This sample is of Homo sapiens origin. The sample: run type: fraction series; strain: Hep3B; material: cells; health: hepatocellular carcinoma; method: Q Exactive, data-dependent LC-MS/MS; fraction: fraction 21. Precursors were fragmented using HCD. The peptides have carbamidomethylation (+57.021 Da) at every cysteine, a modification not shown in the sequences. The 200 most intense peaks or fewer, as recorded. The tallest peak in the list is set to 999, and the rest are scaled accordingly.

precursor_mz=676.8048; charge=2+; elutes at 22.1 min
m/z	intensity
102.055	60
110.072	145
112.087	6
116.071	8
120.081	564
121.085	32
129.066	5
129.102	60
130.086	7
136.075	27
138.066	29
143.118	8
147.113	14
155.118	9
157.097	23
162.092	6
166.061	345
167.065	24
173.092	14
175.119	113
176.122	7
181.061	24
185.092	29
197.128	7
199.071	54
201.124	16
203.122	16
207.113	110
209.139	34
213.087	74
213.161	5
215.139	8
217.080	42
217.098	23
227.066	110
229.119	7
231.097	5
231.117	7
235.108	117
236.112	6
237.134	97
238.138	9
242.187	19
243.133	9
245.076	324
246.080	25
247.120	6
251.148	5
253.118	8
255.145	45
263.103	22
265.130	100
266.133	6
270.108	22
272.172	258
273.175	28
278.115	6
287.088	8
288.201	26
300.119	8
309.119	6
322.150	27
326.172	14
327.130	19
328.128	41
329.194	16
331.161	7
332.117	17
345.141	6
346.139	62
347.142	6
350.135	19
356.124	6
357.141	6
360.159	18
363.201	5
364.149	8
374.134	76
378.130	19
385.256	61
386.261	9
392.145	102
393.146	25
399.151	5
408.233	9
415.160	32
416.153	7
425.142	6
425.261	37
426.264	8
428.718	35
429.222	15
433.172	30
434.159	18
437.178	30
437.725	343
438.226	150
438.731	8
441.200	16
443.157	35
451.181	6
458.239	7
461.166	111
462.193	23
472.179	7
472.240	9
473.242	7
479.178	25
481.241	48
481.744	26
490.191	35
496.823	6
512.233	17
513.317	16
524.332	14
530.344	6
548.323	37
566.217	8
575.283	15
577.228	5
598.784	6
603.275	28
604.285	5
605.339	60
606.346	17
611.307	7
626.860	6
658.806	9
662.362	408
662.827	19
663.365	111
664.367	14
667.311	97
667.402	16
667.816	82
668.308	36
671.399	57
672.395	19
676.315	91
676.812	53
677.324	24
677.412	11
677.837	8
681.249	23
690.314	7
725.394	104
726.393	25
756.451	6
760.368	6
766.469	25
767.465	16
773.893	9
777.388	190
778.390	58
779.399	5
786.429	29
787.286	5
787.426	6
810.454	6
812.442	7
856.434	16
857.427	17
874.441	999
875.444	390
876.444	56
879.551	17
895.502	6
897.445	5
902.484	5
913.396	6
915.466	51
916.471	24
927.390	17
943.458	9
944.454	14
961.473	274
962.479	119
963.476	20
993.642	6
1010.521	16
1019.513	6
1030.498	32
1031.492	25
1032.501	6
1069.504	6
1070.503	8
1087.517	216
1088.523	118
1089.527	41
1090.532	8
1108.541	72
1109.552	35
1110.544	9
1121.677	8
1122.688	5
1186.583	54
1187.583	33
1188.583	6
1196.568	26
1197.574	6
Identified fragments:
- a1, 102.055
- imm R-NH3, 112.087
- imm F, 120.081
- imm F iso1, 121.085
- imm Y, 136.075
- SP-CO internal, 157.097
- y1, 175.119
- y1 iso1, 176.122
- SP internal, 185.092
- FS-CO internal, 207.113
- PD internal, 213.087
- a2, 217.080
- FS-H2O internal, 217.098
- b2-H2O, 227.066
- FS internal, 235.108
- FS internal iso1, 236.112
- b2, 245.076
- b2 iso1, 246.080
- y2-NH3, 255.145
- DF internal, 263.103
- PDG internal, 270.108
- y2, 272.172
- y2 iso1, 273.175
- GGY internal, 278.115
- SPD internal, 300.119
- PDGG internal, 327.130
- DFS internal, 350.135
- SPDG internal, 357.141
- a3, 364.149
- b3-H2O, 374.134
- y3, 385.256
- y3 iso1, 386.261
- b3, 392.145
- b3 iso1, 393.146
- y8-H2O(2+), 428.718
- y8-H2O(2+) iso1, 429.222
- y8(2+), 437.725
- y8(2+) iso1, 438.226
- y8(2+) iso2, 438.731
- a4, 451.181
- b4-H2O, 461.166
- y9-H2O(2+), 472.240
- b4, 479.178
- y9(2+), 481.241
- y9(2+) iso1, 481.744
- PDGGY internal, 490.191
- y4, 548.323
- PDGGYI internal, 603.275
- y5, 605.339
- y5 iso1, 606.346
- y6, 662.362
- y6 iso1, 663.365
- y6 iso2, 664.367
- precursor(2+), 676.812
- y7-NH3, 760.368
- y7, 777.388
- y7 iso1, 778.390
- y7 iso2, 779.399
- b8-H2O, 787.286
- y8-H2O, 856.434
- y8, 874.441
- y8 iso1, 875.444
- y8 iso2, 876.444
- y9-H2O, 943.458
- y9-NH3, 944.454
- y9, 961.473
- y9 iso1, 962.479
- y9 iso2, 963.476
- y10, 1108.541
- y10 iso1, 1109.552
Peptide call: EDFSPDGGYIPR
Confidence: 90%
PTMs: none
Formula: C60H85N15O21
Monoisotopic mass: 1351.6044 Da
Explained intensity: 65%
Bonds covered: 10 of 11
Protein match: Thioredoxin domain-containing protein 12 (TXNDC12, O95881)
Organism: Homo sapiens